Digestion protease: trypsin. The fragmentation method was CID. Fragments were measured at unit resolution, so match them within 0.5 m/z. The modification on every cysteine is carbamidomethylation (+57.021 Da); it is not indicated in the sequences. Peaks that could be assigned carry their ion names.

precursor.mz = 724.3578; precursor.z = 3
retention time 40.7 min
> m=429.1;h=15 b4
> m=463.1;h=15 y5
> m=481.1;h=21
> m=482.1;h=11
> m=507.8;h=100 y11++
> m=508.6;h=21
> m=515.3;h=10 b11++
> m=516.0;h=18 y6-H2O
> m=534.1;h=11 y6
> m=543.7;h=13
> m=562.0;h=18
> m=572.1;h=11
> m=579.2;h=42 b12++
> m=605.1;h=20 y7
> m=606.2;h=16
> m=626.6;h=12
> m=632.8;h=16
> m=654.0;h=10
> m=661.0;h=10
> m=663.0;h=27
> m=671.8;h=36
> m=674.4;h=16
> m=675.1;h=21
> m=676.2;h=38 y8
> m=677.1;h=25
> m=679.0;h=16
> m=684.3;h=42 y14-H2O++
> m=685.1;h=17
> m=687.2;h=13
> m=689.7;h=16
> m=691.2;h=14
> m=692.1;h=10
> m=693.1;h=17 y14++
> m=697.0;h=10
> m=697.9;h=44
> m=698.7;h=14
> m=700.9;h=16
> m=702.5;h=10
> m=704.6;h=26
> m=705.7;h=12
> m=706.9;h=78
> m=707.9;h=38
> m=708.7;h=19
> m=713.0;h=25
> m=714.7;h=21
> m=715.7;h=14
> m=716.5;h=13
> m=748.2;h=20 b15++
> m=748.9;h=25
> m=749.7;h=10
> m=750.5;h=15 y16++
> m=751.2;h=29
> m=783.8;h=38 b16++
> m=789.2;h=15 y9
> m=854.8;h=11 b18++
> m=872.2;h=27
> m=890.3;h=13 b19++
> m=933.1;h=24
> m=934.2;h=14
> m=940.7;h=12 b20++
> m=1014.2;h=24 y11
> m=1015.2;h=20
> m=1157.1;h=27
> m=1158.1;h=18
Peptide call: VSIEGGEGGDQQPQIAAAATSGK (prob. 0.99)
Molecular formula: C89H147N27O36; Calculated mass: 2170.0502 Da; Explained intensity: 34%; Bonds covered: 12 of 22; Specificity: one end was not made by the enzyme